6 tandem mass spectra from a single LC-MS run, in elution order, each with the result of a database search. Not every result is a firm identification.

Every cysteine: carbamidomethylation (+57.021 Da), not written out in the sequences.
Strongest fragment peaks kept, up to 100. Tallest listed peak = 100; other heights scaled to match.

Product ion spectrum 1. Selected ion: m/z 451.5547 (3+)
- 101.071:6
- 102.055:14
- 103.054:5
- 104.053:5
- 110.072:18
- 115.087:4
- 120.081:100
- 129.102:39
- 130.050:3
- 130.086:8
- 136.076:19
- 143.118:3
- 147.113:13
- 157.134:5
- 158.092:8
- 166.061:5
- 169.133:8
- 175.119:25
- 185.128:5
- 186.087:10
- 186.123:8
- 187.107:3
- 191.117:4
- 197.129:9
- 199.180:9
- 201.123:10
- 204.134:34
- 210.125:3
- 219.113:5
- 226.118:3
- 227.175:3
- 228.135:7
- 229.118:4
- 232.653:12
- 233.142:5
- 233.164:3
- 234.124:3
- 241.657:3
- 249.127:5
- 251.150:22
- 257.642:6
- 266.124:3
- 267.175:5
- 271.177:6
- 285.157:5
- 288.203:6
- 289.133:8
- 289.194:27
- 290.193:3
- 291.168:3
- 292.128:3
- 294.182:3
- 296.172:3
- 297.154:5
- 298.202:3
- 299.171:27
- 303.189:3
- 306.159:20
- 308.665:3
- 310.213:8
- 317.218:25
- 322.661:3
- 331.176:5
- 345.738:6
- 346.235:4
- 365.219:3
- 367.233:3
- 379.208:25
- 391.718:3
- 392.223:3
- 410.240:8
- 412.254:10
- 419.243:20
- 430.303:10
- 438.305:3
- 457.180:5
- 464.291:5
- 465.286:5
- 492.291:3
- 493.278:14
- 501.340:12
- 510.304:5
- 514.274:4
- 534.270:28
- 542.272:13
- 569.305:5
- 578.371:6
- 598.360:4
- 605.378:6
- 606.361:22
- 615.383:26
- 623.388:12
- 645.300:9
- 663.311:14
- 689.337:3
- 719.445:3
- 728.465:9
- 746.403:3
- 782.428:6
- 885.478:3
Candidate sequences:
  IHQYFEDIMR via the M+1 peak | 0.99
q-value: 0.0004
Source protein: Late endosomal/lysosomal adaptor and MAPK and MTOR activator 3 (NEMVEDRAFT_v1g239924, A7RQ93)
Measured neutral mass: 1351.642 Da (M+1 peak)
Annotated peaks: y1 = 175.119 | y2 = 306.159 | y3 = 419.243 | y3++ = 210.125 | y4 = 534.270 | y5 = 663.311 | b2 = 251.150 | b3 = 379.208 | b4 = 542.272 | b5 = 689.337 | y1-NH3 = 158.092 | y2-NH3 = 289.133 | y5-H2O = 645.300 | b2-H2O = 233.142 | a4 = 514.274 | imm(Q) = 101.071 | imm(E) = 102.055 | imm(M) = 104.053 | imm(H) = 110.072 | imm(F) = 120.081 | imm(Y) = 136.076

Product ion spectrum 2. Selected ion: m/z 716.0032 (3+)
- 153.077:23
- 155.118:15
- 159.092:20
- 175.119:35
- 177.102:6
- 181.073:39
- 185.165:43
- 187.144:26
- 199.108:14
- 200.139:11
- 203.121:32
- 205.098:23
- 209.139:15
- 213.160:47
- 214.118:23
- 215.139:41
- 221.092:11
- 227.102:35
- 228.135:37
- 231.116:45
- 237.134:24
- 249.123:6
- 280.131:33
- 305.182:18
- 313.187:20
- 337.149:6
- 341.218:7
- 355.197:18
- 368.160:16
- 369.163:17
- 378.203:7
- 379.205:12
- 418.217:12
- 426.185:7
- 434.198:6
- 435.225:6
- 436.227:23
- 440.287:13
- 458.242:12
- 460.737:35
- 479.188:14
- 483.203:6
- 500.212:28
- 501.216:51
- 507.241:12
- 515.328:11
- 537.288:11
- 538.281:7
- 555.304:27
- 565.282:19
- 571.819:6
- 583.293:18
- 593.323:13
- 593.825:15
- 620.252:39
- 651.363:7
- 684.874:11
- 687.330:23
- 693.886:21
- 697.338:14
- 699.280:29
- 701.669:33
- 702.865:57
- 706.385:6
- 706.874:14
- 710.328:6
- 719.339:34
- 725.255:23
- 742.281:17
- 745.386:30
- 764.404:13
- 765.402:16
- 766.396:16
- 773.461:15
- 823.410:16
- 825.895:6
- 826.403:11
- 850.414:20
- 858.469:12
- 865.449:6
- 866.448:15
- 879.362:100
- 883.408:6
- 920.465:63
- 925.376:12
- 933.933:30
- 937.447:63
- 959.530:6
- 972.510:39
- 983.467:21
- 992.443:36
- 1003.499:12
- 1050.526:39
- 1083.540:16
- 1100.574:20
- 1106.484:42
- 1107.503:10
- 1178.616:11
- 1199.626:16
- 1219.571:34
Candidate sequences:
  [+43.0058]-HVTDMDPEKISTELSDSAK | 0.90
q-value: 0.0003
Source protein: Arginine kinase 1 (NEMVEDRAFT_v1g79604, A7RER2)
Measured neutral mass: 2144.988 Da
Annotated peaks: y3 = 305.182 | y5 = 507.241 | y8 = 850.414 | y9 = 937.447 | y10 = 1050.526 | y11 = 1178.616 | y13++ = 702.865 | y15++ = 825.895 | y16++ = 883.408 | y17++ = 933.933 | y18++ = 983.467 | b1 = 181.073 | b6 = 742.281 | y2-H2O = 200.139 | a1 = 153.077 | prec-NH3+++ = 710.328 | y15++ iso1 = 826.403

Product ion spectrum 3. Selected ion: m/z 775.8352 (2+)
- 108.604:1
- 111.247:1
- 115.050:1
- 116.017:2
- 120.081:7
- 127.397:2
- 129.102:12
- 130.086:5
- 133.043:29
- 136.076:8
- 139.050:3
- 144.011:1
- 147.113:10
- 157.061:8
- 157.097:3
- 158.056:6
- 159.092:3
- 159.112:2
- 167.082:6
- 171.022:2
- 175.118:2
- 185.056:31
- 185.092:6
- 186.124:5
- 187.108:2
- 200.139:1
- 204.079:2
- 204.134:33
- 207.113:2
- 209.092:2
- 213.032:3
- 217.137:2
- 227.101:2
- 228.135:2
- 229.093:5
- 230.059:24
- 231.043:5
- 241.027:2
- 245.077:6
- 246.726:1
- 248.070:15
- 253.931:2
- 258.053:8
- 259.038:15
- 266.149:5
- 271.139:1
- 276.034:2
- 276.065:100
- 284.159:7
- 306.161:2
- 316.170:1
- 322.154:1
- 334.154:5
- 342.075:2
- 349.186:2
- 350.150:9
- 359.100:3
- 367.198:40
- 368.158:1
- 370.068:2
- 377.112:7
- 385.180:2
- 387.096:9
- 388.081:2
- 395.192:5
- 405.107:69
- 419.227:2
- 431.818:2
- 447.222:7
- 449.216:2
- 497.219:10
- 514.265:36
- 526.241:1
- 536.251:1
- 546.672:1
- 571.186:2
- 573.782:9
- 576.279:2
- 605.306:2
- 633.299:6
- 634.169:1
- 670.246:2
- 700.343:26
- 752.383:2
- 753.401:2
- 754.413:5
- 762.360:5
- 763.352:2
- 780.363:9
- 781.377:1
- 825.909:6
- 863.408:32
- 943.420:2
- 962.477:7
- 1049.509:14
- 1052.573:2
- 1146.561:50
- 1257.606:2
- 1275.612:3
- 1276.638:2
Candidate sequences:
  CDEPSVYWFYGK | 0.99
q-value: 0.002
Source protein: Phospholipase A2-like central domain-containing protein (NEMVEDRAFT_v1g111416, A7SAU9)
Measured neutral mass: 1549.656 Da
Cleavage: one end was not made by the enzyme
Annotated peaks: y1 = 147.113 | y2 = 204.134 | y3 = 367.198 | y4 = 514.265 | y5 = 700.343 | y6 = 863.408 | y7 = 962.477 | y8 = 1049.509 | y9 = 1146.561 | y9++ = 573.782 | y10 = 1275.612 | b2 = 276.065 | b3 = 405.107 | y1-H2O = 129.102 | y1-NH3 = 130.086 | y2-H2O = 186.124 | y2-NH3 = 187.108 | y3-H2O = 349.186 | b2-H2O = 258.053 | b3-H2O = 387.096 | b5-H2O = 571.186 | b6-H2O = 670.246 | a1 = 133.043 | a2 = 248.070 | a3 = 377.112 | internal PS-CO = 157.097 | internal PS-H2O = 167.082 | internal PS = 185.092 | internal EP-H2O = 209.092 | internal EP = 227.101 | internal DE = 245.077 | internal PSV-H2O = 266.149 | internal PSV = 284.159 | internal WF-CO = 306.161 | internal YW-CO = 322.154 | internal WF = 334.154 | internal YW = 350.150 | internal FYG = 368.158 | internal PSVY = 447.222 | internal VYW = 449.216 | internal YWF = 497.219 | internal SVYW = 536.251 | internal PSVYW = 633.299 | imm(F) = 120.081 | imm(Y) = 136.076 | imm(W) = 159.092

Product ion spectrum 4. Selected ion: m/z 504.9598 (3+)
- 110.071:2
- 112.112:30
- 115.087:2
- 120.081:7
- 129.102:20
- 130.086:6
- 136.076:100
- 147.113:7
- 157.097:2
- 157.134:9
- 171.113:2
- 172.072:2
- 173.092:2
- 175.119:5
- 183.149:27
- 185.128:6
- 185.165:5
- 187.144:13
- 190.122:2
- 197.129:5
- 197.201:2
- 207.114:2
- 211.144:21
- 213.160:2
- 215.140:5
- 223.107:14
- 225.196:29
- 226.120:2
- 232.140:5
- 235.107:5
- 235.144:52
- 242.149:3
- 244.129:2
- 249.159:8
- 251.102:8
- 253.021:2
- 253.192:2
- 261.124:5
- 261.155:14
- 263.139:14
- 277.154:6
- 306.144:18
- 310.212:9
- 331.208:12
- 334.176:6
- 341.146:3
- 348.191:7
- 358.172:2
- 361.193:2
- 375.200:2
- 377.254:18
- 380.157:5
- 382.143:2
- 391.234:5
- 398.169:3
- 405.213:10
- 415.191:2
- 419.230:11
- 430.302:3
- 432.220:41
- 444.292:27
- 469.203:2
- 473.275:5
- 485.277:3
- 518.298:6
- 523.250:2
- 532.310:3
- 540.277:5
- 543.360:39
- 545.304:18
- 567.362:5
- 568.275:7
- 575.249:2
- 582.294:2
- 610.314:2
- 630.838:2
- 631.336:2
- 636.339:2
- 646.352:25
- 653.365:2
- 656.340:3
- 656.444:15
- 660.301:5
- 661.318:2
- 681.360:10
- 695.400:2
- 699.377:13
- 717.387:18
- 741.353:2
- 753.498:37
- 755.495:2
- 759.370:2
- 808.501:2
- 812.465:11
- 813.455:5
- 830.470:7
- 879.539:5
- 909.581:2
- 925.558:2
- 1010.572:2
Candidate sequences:
  LAADTMGVPLVIVGR via the M+1 peak | 0.99
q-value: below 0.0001
Source protein: isocitrate lyase (NEMVEDRAFT_v1g179675, A7RM89)
Measured neutral mass: 1511.858 Da (M+1 peak)
Annotated peaks: y1 = 175.119 | y2 = 232.140 | y3 = 331.208 | y4 = 444.292 | y5 = 543.360 | y6 = 656.444 | y7 = 753.498 | y7++ = 377.254 | y9 = 909.581 | b2 = 185.128 | b7 = 660.301 | b8 = 759.370 | b8-H2O = 741.353 | a2 = 157.134 | internal VPL = 310.212

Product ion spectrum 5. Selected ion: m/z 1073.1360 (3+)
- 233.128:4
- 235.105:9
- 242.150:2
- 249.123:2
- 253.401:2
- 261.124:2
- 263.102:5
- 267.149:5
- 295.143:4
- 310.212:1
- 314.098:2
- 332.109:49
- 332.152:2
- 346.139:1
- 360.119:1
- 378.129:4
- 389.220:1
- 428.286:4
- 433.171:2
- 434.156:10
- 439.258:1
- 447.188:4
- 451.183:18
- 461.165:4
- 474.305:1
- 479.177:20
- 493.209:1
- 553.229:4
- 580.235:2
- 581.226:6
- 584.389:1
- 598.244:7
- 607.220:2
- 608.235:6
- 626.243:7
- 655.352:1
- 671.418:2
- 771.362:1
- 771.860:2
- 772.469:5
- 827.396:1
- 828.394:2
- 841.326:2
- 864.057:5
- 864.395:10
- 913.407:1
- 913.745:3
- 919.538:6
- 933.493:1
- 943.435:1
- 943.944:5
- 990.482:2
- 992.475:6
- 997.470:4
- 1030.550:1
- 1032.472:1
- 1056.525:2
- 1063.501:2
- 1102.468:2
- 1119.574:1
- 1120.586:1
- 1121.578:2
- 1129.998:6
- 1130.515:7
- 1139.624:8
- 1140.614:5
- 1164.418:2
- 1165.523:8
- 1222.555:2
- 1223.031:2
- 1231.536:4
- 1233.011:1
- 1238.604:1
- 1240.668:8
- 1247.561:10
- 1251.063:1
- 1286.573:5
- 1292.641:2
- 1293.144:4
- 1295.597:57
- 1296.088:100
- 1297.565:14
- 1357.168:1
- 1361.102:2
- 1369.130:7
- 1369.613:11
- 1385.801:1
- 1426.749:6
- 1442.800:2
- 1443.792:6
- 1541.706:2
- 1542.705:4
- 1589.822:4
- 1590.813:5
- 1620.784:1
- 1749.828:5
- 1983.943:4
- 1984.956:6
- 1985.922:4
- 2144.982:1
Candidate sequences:
  TDDFFPYADCPHCYWTGYFTSRPALK via the M+2 peak | 0.99
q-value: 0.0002
Source protein: Alpha-mannosidase (NEMVEDRAFT_v1g244860, A7SFA1)
Measured neutral mass: 3216.386 Da (M+2 peak)
Annotated peaks: y4 = 428.286 | y5 = 584.389 | y6 = 671.418 | y7 = 772.469 | y8 = 919.538 | y10 = 1139.624 | y11 = 1240.668 | y12 = 1426.749 | y13 = 1589.822 | y14 = 1749.828 | y15++ = 943.944 | y16 = 1983.943 | y16++ = 992.475 | y18++ = 1129.998 | y19++ = 1165.523 | y21++ = 1295.597 | y22++ = 1369.130 | b3 = 332.109 | b4 = 479.177 | b5 = 626.243 | y17-H2O++ = 1063.501 | y21-H2O++ = 1286.573 | b3-H2O = 314.098 | b4-H2O = 461.165 | b5-H2O = 608.235 | a4 = 451.183 | internal PY-CO = 233.128 | internal YA = 235.105 | internal FT = 249.123 | internal PY = 261.124 | internal DF = 263.102 | internal FF-CO = 267.149 | internal FF = 295.143 | internal DDF = 378.129 | internal PYAD = 447.188 | internal PYADC = 607.220 | y21++ iso1 = 1296.088 | y13 iso1 = 1590.813 | y16 iso1 = 1984.956

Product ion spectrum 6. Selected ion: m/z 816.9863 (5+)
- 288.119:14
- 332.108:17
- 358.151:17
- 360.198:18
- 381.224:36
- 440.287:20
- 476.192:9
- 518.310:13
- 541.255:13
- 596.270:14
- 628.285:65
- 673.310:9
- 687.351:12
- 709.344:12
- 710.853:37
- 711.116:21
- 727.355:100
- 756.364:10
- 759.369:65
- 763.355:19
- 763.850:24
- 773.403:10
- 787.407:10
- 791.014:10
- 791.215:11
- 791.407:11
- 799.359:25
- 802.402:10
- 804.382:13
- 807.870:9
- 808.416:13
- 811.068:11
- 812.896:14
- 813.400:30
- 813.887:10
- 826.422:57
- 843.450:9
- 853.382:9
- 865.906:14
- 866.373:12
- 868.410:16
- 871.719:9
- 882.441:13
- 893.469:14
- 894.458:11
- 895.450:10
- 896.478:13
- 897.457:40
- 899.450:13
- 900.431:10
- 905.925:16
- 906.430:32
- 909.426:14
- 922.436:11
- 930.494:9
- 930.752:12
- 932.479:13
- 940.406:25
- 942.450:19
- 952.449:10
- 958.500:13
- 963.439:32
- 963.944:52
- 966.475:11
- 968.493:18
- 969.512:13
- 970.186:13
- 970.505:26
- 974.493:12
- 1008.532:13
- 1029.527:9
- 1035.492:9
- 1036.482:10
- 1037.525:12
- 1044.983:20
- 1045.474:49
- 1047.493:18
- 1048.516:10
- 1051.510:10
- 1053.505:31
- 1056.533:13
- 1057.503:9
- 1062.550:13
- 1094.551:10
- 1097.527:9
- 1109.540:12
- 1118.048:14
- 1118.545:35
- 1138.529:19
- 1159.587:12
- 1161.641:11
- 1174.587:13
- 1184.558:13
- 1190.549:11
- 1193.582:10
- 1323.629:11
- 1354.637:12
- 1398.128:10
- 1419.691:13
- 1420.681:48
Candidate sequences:
  TDDCMNVSGHLLSTAQIESALVEHDAVSEAAVVSCPHK via the M+3 peak | 0.80
  TDDCMN[+0.9840]VSGHLLSTAQIESALVEHDAVSEAAVVSCPHK via the M+2 peak | 0.10
Deamidation and a 13C precursor both add about 1 Da.
Source protein: acetate--CoA ligase (NEMVEDRAFT_v1g184779, A7S2B4)
Measured neutral mass: 4079.895 Da (M+3 peak)
Annotated peaks (first sequence): y3 = 381.224 | y4 = 541.255 | y5 = 628.285 | y6 = 727.355 | y7 = 826.422 | y8 = 897.457 | y9 = 968.493 | y10 = 1097.527 | y11 = 1184.558 | y16++ = 868.410 | y18++ = 974.493 | y20++ = 1053.505 | y21++ = 1118.048 | y22++ = 1174.587 | b3 = 332.108 | b17++ = 922.436 | b26++ = 1398.128 | y6-H2O = 709.344 | y7-H2O = 808.416 | y17-NH3++ = 909.426 | y21-NH3++ = 1109.540 | internal ESA = 288.119 | y21++ iso1 = 1118.545

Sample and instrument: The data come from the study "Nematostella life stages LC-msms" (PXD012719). Biological source: Nematostella vectensis. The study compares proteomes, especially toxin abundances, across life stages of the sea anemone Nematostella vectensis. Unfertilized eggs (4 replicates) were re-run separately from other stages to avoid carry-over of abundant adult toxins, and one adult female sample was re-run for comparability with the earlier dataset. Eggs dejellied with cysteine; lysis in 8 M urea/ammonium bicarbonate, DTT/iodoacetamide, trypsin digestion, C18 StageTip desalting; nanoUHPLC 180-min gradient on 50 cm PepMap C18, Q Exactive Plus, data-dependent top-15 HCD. Protease: trypsin. The fragments were produced by HCD.